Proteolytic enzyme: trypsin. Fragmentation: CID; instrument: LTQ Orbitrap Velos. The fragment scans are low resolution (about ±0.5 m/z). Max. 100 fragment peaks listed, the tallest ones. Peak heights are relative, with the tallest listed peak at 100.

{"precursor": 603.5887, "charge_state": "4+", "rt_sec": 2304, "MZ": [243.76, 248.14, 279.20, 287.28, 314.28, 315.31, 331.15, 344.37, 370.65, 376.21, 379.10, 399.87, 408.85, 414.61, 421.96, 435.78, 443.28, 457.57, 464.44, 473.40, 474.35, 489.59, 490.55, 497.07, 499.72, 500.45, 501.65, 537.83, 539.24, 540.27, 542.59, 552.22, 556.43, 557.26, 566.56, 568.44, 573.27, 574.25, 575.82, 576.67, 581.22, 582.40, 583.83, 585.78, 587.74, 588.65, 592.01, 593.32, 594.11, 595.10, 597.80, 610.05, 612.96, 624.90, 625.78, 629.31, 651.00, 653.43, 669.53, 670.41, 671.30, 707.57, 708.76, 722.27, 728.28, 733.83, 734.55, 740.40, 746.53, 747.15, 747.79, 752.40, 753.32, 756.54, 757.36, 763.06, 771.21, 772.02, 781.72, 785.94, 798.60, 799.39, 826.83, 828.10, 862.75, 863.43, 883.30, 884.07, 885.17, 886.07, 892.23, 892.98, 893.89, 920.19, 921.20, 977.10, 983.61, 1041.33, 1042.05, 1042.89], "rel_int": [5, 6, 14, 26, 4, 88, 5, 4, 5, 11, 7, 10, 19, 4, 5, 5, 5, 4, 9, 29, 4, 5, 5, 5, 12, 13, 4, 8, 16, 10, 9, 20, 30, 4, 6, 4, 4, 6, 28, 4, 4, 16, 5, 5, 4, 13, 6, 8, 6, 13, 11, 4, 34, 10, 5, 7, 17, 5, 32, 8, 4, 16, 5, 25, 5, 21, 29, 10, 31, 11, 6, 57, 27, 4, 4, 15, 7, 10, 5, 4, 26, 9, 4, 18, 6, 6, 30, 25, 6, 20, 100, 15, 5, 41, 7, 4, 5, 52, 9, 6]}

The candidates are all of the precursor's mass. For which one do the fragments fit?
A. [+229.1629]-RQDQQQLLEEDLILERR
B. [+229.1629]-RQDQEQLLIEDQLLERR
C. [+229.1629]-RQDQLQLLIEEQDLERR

Choice C ([+229.1629]-RQDQLQLLIEEQDLERR).

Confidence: 0.99
Peak identities:
y14 2+	892.23
b3 2+	315.31
b15 2+	1041.33
b13 2+	920.19
b8 2+	612.96
b9 2+	669.53
b16 3+	746.53
b7 2+ or y4-NH3	556.43
y7 2+	473.40
y4 2+	287.28
b11 2+	798.60
b10 2+	733.83
y6 2+	408.85
y13 2+	828.10
y10 2+	651.00
y11 2+	707.57
b6 2+	499.72
b4-NH3	740.40
y8 2+	537.83
b3	629.31
y2	331.15
y4	573.27